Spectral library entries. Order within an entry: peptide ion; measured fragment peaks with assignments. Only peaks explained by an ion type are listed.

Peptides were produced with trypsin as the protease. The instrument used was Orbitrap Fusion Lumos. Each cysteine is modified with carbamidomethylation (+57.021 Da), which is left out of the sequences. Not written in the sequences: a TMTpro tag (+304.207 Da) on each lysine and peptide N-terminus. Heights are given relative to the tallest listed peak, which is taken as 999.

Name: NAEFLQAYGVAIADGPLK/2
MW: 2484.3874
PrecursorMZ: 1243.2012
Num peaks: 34
305.214 99 intact tag
419.256 254 b1
451.319 435 y1
462.300 44 a2
490.293 135 b2
591.340 44 a3
619.336 428 b3
661.454 202 y3
700.470 23 y4-H2O
718.477 999 y4
738.408 102 a4
766.404 424 b4
833.504 262 y5
851.492 57 y14-H2O++
879.488 372 b5
904.540 332 y6
979.555 53 a6
1007.546 390 b6
1017.619 144 y7
1078.583 356 b7
1088.662 185 y8
1187.726 30 y9
1234.695 58 precursor-NH3++
1298.673 134 b9
1397.730 109 b10
1398.740 156 b10 iso1
1407.819 52 y11
1468.769 121 b11
1478.859 52 y12
1581.862 56 b12
1582.859 91 b12 iso1
1606.916 28 y13
1767.925 57 b14
1768.923 96 b14 iso1
Confidence in the match: 0.99

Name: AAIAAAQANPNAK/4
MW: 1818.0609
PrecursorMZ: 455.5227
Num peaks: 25
200.103 134 int(AQ)
212.102 92 int(NP)
214.119 21 int(AAA)
271.139 103 int(AAQ)
283.140 69 int(ANP)
305.214 82 intact tag
342.176 66 int(AAAQ)
358.716 162 y4-NH3++
367.230 169 y4++
376.251 298 b1
419.294 52 a2
447.288 999 b2
451.320 400 y1
522.357 359 y2
532.381 57 a3
560.373 715 b3
619.372 129 y3-NH3
631.409 453 b4
636.400 164 y3
702.446 183 b5
716.427 141 y4-NH3
733.452 304 y4
773.483 76 b6
847.490 45 y5
918.537 21 y6
Confidence in the match: 0.99

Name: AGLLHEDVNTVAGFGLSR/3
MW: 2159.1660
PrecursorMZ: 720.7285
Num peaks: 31
110.071 459 imm(H)
175.119 157 y1
267.109 79 int(HE)
305.213 105 intact tag
376.252 84 b1
382.135 128 int(HED)
398.754 355 b5++
432.259 66 y4
433.272 137 b2
463.276 170 b6++
518.361 71 a3
520.788 994 b7++
546.356 559 b3
570.321 190 b8++
627.338 214 b9++
631.445 81 a4
636.344 170 y6
659.441 999 b4
668.863 198 b10-H2O++
677.867 60 b10++
707.382 368 y7
806.452 214 y8
907.497 231 y9
1003.535 60 y10-H2O
1004.521 94 y10-NH3
1021.539 317 y10
1120.611 168 y11
1218.612 80 y12-NH3
1235.641 279 y12
1364.682 194 y13
1365.684 272 y13 iso1
Confidence in the match: 0.99